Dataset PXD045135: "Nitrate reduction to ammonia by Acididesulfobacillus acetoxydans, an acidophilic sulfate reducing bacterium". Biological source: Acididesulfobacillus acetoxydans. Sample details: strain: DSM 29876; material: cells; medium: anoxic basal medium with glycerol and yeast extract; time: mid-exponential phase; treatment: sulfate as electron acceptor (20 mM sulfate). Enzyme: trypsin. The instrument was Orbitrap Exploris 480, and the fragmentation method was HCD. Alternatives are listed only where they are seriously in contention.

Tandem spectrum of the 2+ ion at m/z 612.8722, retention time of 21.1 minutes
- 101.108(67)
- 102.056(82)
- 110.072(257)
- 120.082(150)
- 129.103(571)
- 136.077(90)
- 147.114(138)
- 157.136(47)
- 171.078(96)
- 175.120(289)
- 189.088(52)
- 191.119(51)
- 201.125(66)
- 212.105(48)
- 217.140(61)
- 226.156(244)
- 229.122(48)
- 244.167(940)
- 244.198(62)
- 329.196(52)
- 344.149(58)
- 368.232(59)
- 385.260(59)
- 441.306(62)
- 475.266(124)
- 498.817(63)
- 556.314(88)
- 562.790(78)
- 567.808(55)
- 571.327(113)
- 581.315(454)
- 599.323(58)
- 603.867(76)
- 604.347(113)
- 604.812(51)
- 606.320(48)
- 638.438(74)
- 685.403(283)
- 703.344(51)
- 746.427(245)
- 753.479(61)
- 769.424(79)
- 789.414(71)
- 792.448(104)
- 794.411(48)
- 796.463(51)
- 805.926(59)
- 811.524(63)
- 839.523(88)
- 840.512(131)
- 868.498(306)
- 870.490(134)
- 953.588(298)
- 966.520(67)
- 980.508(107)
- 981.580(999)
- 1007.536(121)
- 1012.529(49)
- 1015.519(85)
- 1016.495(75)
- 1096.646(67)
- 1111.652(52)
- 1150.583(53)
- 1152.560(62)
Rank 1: IDDLGRVVIPK, confident, 99%
Chemical formula: C55H97N15O16
Calculated mass: 1223.7238 Da
Precursor error: +5.0 ppm
Share of listed intensity explained: 46%
Backbone bonds with an ion: 7 of 10
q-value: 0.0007
Neutral mass: 1223.730 Da
Residues whose order the peaks leave open: L4-V7
Fragment ions: 101.108 (K immonium) | 129.103 (y1-H2O) | 147.114 (y1) | 201.125 (a2) | 226.156 (y2-H2O) | 229.122 (b2) | 244.167 (y2) | 344.149 (b3) | 441.306 (y8^2) | 498.817 (y9^2) | 603.867 (precursor-H2O^2) | 769.424 (b7) | 868.498 (b8) | 953.588 (a9) | 981.580 (b9) | 1111.652 (y10)